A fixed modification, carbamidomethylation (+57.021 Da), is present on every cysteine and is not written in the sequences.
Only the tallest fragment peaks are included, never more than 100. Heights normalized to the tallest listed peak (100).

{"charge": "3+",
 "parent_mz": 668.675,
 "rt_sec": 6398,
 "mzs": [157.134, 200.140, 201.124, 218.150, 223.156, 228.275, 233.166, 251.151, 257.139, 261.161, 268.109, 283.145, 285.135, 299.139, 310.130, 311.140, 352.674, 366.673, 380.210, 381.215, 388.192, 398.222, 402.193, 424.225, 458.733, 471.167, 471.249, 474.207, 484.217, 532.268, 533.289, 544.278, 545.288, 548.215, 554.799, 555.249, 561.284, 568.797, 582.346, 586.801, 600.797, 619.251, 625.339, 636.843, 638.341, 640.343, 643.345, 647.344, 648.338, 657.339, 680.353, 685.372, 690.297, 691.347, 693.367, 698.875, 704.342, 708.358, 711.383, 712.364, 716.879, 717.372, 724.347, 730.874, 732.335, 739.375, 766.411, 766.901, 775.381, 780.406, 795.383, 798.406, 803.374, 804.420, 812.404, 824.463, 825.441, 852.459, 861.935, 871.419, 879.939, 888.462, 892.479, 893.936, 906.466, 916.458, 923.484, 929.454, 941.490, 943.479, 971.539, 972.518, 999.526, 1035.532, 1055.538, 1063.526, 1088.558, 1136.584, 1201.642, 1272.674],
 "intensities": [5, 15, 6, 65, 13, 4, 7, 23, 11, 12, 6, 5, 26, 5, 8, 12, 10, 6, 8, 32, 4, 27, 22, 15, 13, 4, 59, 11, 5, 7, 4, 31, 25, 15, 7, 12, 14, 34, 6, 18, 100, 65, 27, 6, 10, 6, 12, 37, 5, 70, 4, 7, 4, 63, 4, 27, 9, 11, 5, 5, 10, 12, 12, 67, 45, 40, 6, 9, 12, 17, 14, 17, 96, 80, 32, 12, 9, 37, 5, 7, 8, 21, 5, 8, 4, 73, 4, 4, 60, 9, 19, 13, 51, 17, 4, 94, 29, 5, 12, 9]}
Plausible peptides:
- M(ox)RDEAIALFHLFYYAK (confidence 0.99)
Intensity explained: 74%; Backbone bonds with an ion: 12 of 15; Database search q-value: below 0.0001; Organism: Bombyx mori; Neutral mass: 2003.003 Da; Order not fixed by the main ion series: M1-E4
What each peak is: 218.15 y2 +AK; 381.22 y3 +Y; 544.28 y4 +Y; 691.35 y5 +F; 941.49 y7 +HL; 471.25 y7²⁺; 1088.56 y8 +F; 1201.64 y9 +L; 1272.67 y10 +A; 636.84 y10²⁺; 548.22 b4; 619.25 b5 +A; 310.13 b5²⁺; 732.34 b6 +I; 366.67 b6²⁺; 803.37 b7 +A; 402.19 b7²⁺; 916.46 b8 +L; 458.73 b8²⁺; 1063.53 b9 +F; 532.27 b9²⁺; 600.80 b10²⁺ +H; 657.34 b11²⁺ +L; 730.87 b12²⁺ +F; 812.40 b13²⁺ +Y; 893.94 b14²⁺ +Y; 929.45 b15²⁺ +A; 200.14 y2-H2O; 201.12 y2-NH3; 484.22 b4-CH4SO; 739.38 b7-CH4SO; 852.46 b8-CH4SO; 999.53 b9-CH4SO; 1136.58 b10-CH4SO; 648.34 b11-H2O²⁺; 704.34 a6; 775.38 a7; 888.46 a8; 1035.53 a9; 647.34 p-CH4SO³⁺; 223.16 int(HL-CO); 233.17 int(LF-CO); 251.15 int(HL); 257.14 int(FH-CO); 261.16 int(LF); 283.15 int(FY-CO); 285.14 int(FH); 311.14 int(FY); 398.22 int(LFH); 424.23 int(LFY); 545.29 int(FHLF); 561.28 int(HLFY)

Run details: The biological source of the sample is Bombyx mori. Sample conditions: material: whole animal; time: pupa, day 3 post-pupation; stage: pupa. Digested with trypsin. The instrument was Orbitrap Exploris 480, and the fragmentation method was HCD.